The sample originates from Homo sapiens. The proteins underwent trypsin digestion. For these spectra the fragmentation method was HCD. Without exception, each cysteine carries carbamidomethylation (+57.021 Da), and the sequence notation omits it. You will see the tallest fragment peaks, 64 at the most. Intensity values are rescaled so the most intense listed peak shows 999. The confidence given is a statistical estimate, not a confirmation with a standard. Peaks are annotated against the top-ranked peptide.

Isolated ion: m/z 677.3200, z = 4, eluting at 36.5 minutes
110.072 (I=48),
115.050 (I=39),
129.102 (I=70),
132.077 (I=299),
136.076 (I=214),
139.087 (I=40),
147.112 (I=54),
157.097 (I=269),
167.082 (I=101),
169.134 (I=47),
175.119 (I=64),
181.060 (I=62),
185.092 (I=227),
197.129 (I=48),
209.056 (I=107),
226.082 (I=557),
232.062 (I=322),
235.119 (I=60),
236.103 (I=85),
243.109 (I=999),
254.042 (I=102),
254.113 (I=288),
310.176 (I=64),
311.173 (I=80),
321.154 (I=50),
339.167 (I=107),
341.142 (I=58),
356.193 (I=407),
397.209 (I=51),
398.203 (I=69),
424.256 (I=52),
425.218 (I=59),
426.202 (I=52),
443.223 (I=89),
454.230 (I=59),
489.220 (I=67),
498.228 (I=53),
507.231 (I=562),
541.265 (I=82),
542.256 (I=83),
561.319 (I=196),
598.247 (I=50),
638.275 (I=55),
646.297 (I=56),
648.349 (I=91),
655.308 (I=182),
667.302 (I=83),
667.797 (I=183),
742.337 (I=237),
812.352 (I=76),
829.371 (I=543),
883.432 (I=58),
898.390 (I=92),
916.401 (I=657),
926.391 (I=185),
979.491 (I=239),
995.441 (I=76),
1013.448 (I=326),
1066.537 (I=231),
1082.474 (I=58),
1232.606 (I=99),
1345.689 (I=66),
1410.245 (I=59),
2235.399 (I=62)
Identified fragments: 110.072: Imm-H | 129.102: y1-H2O | 136.076: Imm-Y | 147.112: y1 | 157.097: int. SP-CO | 167.082: int. SP-H2O | 169.134: int. PV-CO | 185.092: int. SP | 197.129: int. PV | 226.082: b2-NH3 | 235.119: int. HP | 243.109: b2 | 310.176: y2 | 339.167: b3-NH3 | 356.193: b3 | 397.209: y3 | 425.218: b4-H2O | 426.202: b4-NH3 | 443.223: b4 | 454.230: y4 | 498.228: y10-H2O^2+ | 507.231: y10^2+ | 541.265: y5 | 638.275: y6-NH3 | 655.308: y6 | 742.337: y7 | 812.352: y8-NH3 | 829.371: y8 | 898.390: y9-H2O | 916.401: y9 | 995.441: y10-H2O | 1013.448: y10 | 1082.474: y11-H2O
Best candidate: NQLSPVN[Deamidated]IHPSYAPSSPSSSNSGSYK
Certainty: 95%
Elemental formula: C116H176N32O43 | Precursor mass error: -2.2 ppm | Share of listed intensity explained: 65% | Precursor neutral mass: 2705.251 Da | Residues the ladder does not order: N1-Q2, P5-S16